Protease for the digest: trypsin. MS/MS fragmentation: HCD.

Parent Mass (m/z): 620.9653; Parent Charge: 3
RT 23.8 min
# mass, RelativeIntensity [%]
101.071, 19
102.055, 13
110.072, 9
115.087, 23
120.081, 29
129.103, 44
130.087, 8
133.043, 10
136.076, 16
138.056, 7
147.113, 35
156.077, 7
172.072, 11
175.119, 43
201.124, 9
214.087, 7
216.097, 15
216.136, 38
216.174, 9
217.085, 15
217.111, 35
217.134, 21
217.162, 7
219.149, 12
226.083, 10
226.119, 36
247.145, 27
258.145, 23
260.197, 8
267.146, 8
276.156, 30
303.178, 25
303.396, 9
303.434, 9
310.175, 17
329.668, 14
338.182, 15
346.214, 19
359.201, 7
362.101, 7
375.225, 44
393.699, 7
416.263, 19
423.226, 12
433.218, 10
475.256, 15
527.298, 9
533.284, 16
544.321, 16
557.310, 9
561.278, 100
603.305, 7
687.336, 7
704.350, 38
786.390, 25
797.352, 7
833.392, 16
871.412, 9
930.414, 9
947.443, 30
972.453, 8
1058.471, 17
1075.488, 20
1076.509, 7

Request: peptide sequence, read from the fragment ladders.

Precursor (3+) at m/z 620.9653: neutral mass 1859.874 Da.

Here is the y series, read from the C-terminus and starting from water plus a proton (19.018):
y1 175.119: +156.101 = R
y2 303.178: +128.059 = Q
y3 416.263: +113.085 = L/I
y4 544.321: +128.058 = Q
y5 704.350: +160.029 = C(+57.02)
y6 833.392: +129.042 = E
y7 947.443: +114.051 = N
y8 1075.488: +128.045 = Q
Going from the last y ion to the whole peptide (MH+): 785.39 = a gap that this step does not resolve

b series, read from the N-terminus, starting from a proton (1.007):
b(n) 433.218: +432.211 = a gap that this step does not resolve
b(n) 561.278: +128.060 = Q
b(n) 786.390: +225.112 = a gap (could be P + Q, in either order)

Partial sequence: <gap 432.211>Q<gap 225.112>QNEC(+57.02)QLQR. I and L are not distinguished.

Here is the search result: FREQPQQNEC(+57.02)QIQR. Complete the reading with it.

The gap of 432.211 is FRE, calculated 432.212.
The gap of 225.112 is PQ, calculated 225.111.
Total: 1859.870 Da calculated, 1859.874 Da from the precursor.

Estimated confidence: firm, 99%
Marked peaks:
| m/z | ion |
|---|---|
| 175.119 | y1 |
| 303.178 | y2 |
| 416.263 | y3 |
| 544.321 | y4 |
| 704.350 | y5 |
| 833.392 | y6 |
| 947.443 | y7 |
| 1075.488 | y8 |
| 433.218 | b3 |
| 217.111 | b3++ |
| 561.278 | b4 |
| 329.668 | b5++ |
| 786.390 | b6 |
| 393.699 | b6++ |
| 527.298 | y4-NH3 |
| 930.414 | y7-NH3 |
| 1058.471 | y8-NH3 |
| 533.284 | a4 |
| 226.119 | int QP |
| 101.071 | imm(Q) |
| 102.055 | imm(E) |
| 120.081 | imm(F) |
| 133.043 | imm(C(cam)) |